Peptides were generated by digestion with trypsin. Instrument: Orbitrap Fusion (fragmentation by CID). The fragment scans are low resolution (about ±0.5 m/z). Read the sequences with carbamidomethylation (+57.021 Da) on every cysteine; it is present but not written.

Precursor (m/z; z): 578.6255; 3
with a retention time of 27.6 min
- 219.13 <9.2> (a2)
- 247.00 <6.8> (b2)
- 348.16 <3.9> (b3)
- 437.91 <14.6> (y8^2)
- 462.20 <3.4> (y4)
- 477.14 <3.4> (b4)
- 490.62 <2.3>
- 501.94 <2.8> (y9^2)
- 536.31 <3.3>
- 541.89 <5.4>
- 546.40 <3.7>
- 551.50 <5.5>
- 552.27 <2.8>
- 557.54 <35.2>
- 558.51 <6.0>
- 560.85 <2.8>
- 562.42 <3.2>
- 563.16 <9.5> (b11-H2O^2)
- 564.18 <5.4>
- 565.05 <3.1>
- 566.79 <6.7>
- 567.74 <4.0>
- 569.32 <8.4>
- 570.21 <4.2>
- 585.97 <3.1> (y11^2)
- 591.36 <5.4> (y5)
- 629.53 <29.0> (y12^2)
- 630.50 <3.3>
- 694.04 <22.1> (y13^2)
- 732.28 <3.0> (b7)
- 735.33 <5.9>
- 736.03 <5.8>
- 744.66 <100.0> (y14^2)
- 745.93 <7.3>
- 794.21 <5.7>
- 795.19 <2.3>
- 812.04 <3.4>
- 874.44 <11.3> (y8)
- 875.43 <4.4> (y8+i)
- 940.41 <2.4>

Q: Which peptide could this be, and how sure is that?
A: M[Oxidation]VTESPAKPSVEEASR
Probability correct: 0.99

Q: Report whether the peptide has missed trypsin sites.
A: No, none.

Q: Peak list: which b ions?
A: b2, b3, b4 and b7.

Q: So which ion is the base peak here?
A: The annotation at m/z 744.66 is y14^2, which stands for the last 14 residues (TESPAKPSVEEASR), charge 2+.